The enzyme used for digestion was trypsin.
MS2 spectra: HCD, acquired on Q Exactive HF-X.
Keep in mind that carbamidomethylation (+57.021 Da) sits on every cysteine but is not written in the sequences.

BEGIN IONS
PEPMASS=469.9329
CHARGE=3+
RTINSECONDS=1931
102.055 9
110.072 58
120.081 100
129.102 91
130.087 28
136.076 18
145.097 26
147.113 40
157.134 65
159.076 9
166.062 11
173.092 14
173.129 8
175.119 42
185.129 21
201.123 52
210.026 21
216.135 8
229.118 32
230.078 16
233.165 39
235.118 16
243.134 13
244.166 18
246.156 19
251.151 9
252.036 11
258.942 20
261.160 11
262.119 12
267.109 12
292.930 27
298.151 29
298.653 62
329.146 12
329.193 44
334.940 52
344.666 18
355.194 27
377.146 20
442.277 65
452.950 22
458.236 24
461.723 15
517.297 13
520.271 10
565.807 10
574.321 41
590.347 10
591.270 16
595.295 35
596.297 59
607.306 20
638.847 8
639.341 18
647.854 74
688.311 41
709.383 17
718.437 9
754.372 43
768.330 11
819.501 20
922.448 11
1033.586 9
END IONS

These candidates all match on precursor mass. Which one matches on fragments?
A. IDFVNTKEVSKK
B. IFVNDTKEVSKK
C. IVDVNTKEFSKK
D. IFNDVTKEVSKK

Answer: D, IFNDVTKEVSKK. The counts of b and y ions that match are 6 for A, 7 for B, 2 for C and 9 for D.

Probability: 0.99
Peaks accounted for: 120.081 (imm F) | 129.102 (y1-H2O) | 647.854 (y11(2+)) | 574.321 (y10(2+)) | 147.113 (y1) | 233.165 (a2) | 130.087 (y1-NH3) | 819.501 (y7) | 377.146 (int(FND)) | 639.341 (y11-NH3(2+)) | 517.297 (y9(2+)) | 329.146 (int(NDV)) | 261.160 (b2) | 590.347 (y5) | 565.807 (y10-NH3(2+)) | 102.055 (imm E) | 1033.586 (y9) | 718.437 (y6) | 638.847 (y11-H2O(2+))